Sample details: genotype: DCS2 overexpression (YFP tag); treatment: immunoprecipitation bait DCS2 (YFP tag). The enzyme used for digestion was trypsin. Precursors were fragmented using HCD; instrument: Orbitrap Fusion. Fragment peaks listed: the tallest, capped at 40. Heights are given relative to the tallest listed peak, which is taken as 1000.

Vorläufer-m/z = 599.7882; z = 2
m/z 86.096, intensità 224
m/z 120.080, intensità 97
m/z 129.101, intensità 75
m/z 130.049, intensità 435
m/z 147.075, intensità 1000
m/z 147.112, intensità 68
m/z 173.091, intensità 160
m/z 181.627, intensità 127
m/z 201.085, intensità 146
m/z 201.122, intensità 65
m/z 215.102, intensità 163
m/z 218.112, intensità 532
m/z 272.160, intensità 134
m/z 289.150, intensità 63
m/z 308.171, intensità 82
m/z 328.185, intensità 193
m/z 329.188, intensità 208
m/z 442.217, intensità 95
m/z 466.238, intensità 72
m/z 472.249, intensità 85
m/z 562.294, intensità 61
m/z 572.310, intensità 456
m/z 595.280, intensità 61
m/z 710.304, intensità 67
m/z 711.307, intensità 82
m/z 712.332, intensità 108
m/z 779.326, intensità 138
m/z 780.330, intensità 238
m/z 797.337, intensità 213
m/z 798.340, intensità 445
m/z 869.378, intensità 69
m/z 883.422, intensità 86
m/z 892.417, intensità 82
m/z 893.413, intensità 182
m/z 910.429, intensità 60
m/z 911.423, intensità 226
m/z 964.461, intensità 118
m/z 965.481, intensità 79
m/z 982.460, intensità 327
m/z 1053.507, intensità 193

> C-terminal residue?
That is glutamine (Q).

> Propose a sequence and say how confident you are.
LGHSAEDSIAAQ
Confidence: very high

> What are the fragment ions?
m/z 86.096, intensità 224 imm L/I
m/z 120.080, intensità 97 ?
m/z 129.101, intensità 75 ?
m/z 130.049, intensità 435 y1-NH3
m/z 147.075, intensità 1000 y1
m/z 147.112, intensità 68 ?
m/z 173.091, intensità 160 ?
m/z 181.627, intensità 127 ?
m/z 201.085, intensità 146 y2-NH3
m/z 201.122, intensità 65 int. SI
m/z 215.102, intensità 163 ?
m/z 218.112, intensità 532 y2
m/z 272.160, intensità 134 int. SIA
m/z 289.150, intensità 63 y3
m/z 308.171, intensità 82 b3
m/z 328.185, intensità 193 ?
m/z 329.188, intensità 208 ?
m/z 442.217, intensità 95 ?
m/z 466.238, intensità 72 b5
m/z 472.249, intensità 85 ?
m/z 562.294, intensità 61 ?
m/z 572.310, intensità 456 ?
m/z 595.280, intensità 61 b6
m/z 710.304, intensità 67 b7
m/z 711.307, intensità 82 ?
m/z 712.332, intensità 108 ?
m/z 779.326, intensità 138 b8-H2O
m/z 780.330, intensità 238 ?
m/z 797.337, intensità 213 b8
m/z 798.340, intensità 445 ?
m/z 869.378, intensità 69 ?
m/z 883.422, intensità 86 ?
m/z 892.417, intensità 82 b9-H2O
m/z 893.413, intensità 182 ?
m/z 910.429, intensità 60 b9
m/z 911.423, intensità 226 ?
m/z 964.461, intensità 118 ?
m/z 965.481, intensità 79 ?
m/z 982.460, intensità 327 ?
m/z 1053.507, intensità 193 ?

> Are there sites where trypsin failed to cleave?
There are none.